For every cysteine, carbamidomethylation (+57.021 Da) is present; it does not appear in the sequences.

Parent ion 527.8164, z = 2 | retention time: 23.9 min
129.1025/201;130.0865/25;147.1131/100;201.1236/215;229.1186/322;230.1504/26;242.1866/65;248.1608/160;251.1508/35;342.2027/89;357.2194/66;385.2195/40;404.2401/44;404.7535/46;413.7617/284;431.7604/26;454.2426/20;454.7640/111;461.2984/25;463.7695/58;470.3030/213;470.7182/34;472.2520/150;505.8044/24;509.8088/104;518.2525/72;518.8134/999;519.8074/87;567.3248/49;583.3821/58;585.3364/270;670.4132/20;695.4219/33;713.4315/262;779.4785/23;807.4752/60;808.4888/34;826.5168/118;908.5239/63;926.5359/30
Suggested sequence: DLLKISHTK
Estimated confidence: 0.99
Other contenders: n/a
Modified residues: none
Theoretical neutral mass: 1053.6182 Da
Bond coverage: 7 of 8
Neutral mass: 1053.618 Da
Order not shown by the fragments: D1-L2
Fragment assignments: 147.1131 [y1], 248.1608 [y2], 385.2195 [y3], 472.2520 [y4], 585.3364 [y5], 713.4315 [y6], 357.2194 [y6(2+)], 826.5168 [y7], 413.7617 [y7(2+)], 229.1186 [b2], 342.2027 [b3], 470.3030 [b4], 583.3821 [b5], 670.4132 [b6], 807.4752 [b7], 404.2401 [b7(2+)], 908.5239 [b8], 454.7640 [b8(2+)], 129.1025 [y1-H2O], 130.0865 [y1-NH3], 230.1504 [y2-H2O], 454.2426 [y4-H2O], 567.3248 [y5-H2O], 695.4219 [y6-H2O], 404.7535 [y7-H2O(2+)], 461.2984 [y8-H2O(2+)], 201.1236 [a2], 779.4785 [a7], 518.8134 [precursor-H2O(2+)], 242.1866 [int(LK)]

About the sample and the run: Recorded for this sample: run type: standard. Spectra were acquired by HCD fragmentation. Origin: chemical peptide synthesis.